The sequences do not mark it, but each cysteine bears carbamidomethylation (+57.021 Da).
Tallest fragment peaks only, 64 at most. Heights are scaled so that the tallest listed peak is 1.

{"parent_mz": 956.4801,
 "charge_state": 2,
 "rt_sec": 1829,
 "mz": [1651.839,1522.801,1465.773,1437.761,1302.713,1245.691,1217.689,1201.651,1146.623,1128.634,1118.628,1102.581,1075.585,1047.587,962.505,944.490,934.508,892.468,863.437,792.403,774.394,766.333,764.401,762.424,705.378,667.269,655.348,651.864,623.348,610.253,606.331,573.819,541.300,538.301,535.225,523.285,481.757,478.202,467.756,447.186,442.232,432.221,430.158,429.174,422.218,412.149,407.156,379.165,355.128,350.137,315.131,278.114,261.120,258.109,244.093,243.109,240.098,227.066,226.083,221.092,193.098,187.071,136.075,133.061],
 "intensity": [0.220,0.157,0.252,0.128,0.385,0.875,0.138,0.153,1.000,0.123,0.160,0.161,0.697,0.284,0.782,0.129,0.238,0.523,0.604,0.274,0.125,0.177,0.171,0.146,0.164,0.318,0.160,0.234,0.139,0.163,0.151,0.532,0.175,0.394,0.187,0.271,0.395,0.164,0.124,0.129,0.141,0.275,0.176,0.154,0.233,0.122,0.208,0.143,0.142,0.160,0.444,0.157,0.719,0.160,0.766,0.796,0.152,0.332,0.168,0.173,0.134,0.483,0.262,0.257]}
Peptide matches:
- TPDKVNHAVLAVGYGEQN | firm
Mass error: -1.6 ppm | Share of listed intensity explained: 81% | Cleavages seen: 14 of 17 | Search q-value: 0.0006 | From protein: Pro-cathepsin H (Ctsh, P49935) | Taxon: Mus musculus | Neutral mass: 1910.946 Da | Cleavage: one end was not made by the enzyme | Order not shown by the fragments: T1-K4
Ions assigned: y1 133.061 | y2 261.120 | y4 447.186 | y5 610.253 | y6 667.269 | y7 766.333 | b4 442.232 | b5 541.300 | b6 655.348 | b7 792.403 | b8 863.437 | b9 962.505 | b9²⁺ 481.757 | b10 1075.585 | b10²⁺ 538.301 | b11 1146.623 | b11²⁺ 573.819 | b12 1245.691 | b12²⁺ 623.348 | b13 1302.713 | b13²⁺ 651.864 | b14 1465.773 | b15 1522.801 | b16 1651.839 | y2-H2O 243.109 | y2-NH3 244.093 | y4-H2O 429.174 | y4-NH3 430.158 | b5-H2O 523.285 | b7-H2O 774.394 | b9-H2O 944.490 | b11-H2O 1128.634 | a7 764.401 | a9 934.508 | a11 1118.628 | internal GE 187.071 | internal GY-CO 193.098 | internal GY 221.092 | internal EQ-H2O 240.098 | internal EQ 258.109 | internal GYG 278.114 | internal GEQ 315.131 | internal YGE 350.137 | internal GYGE 407.156 | internal VNHA 422.218 | immonium Y 136.075

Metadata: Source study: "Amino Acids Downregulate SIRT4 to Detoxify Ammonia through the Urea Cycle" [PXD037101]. Material from Mus musculus was analysed. Conditions of this sample: material: liver; extract: carbamyl-lysine peptide immunoenrichment. The peptides come from proteins digested with trypsin. Which instrument and fragmentation? Orbitrap Fusion Lumos and HCD.